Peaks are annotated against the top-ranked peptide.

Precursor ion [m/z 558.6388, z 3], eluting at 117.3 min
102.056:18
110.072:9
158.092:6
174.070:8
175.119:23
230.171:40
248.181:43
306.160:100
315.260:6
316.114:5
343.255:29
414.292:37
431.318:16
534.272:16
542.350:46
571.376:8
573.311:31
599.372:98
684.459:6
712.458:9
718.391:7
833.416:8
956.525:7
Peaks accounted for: 175.119 is y1 +R; 306.160 is y2 +M; 534.272 is y4 +LD; 718.391 is y6 +AL; 833.416 is y7 +D; 343.255 is b1 +(tmt)-L; 414.292 is b2 +A; 542.350 is b3 +Q; 599.372 is b4 +G; 712.458 is b5 +L; 956.525 is b7 +ED; 158.092 is y1-NH3; 315.260 is a1; 571.376 is a4; 684.459 is a5; 316.114 is int EDA; 102.056 is E immonium; 230.171 is cleaved tag
Putative IDs:
#1 (tmt)-LAQGLEDALLDMR, 99%
Modified residues: a TMT 6/10/11-plex tag on the N-terminus
Chemical formula: C69[13C]4H125N18[15N]O23S
Precursor mass error: -4.5 ppm
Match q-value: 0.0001
Source protein: Carnitine O-acetyltransferase (crata, Q642H6)
Protein's organism: Danio rerio
Order not fixed by the main ion series: A8-L9, L10-D11

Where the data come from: The sample originates from Danio rerio. Sample conditions: material: liver; time: 21 days exposure. Protein digestion was performed with trypsin. Source instrument: Q Exactive.